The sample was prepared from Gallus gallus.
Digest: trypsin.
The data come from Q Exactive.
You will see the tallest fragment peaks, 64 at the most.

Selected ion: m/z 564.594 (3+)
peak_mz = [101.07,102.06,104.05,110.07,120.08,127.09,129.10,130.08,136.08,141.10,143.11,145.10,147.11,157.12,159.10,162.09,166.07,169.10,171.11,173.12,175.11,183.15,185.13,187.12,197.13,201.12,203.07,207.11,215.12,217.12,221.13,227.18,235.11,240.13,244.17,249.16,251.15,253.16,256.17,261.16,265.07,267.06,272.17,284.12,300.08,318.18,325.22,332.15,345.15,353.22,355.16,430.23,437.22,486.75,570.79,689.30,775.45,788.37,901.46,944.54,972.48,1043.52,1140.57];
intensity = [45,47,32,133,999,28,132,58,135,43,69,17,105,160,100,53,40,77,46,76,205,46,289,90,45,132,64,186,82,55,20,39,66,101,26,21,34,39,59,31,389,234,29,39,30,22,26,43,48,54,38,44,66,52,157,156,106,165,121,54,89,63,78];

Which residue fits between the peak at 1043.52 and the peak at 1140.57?
Measured gap 97.05 versus residue mass 97.05: a match to proline (P).

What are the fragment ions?
110.07 → immonium H
120.08 → immonium F
207.11 → a(2)
235.11 → b(2)
240.13 → internal PAA
256.17 → internal AAI
284.12 → internal DPA
345.15 → y(5)++
353.22 → internal PAAI
437.22 → y(3)
486.75 → y(8)++
570.79 → y(10)++
689.30 → y(5)
788.37 → y(6)
901.46 → y(7)
972.48 → y(8)
1043.52 → y(9)
1140.57 → y(10)

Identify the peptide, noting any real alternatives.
{"FSDSDPAAIVHDFDR": 0.99}

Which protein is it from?
Integral membrane protein 2 (RCJMB04_16k9, Q5F3H7), residues 121 to 135 (other genes whose proteins hold it: 1).

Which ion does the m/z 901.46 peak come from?
The peak at m/z 901.46 is y(7): the last 7 residues (IVHDFDR), charge 1+.

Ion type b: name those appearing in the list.
b2.

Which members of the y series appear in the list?
y3, y5, y6, y7, y8, y9 and y10.